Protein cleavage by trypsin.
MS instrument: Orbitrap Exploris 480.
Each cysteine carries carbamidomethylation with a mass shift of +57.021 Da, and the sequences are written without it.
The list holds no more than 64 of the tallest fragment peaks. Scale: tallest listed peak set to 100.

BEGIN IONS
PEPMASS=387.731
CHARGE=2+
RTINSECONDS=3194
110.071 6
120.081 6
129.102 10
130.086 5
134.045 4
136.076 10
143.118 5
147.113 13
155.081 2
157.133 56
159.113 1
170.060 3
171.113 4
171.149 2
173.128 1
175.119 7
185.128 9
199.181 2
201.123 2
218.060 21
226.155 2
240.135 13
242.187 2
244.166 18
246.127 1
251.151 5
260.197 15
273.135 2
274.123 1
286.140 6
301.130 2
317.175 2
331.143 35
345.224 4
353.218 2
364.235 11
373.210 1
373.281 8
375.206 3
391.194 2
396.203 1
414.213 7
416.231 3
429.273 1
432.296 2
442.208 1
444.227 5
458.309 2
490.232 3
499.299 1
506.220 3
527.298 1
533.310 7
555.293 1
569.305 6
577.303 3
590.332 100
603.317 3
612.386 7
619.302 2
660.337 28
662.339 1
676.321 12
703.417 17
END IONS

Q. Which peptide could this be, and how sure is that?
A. ALGCLLK 99%

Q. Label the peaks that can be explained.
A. 129.102 = y1-H2O; 130.086 = y1-NH3; 143.118 = int LG-CO; 147.113 = y1; 157.133 = a2; 171.113 = int LG; 185.128 = b2; 218.060 = int GC; 242.187 = y2-H2O; 246.127 = int CL-CO; 260.197 = y2; 274.123 = int CL; 331.143 = int LGC; 373.281 = y3; 444.227 = int LGCL; 533.310 = y4; 590.332 = y5; 703.417 = y6

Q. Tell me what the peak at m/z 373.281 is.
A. It is y3 at m/z 373.281: the last 3 residues (LLK), charge 1+.

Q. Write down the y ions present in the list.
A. y1, y2, y3, y4, y5 and y6.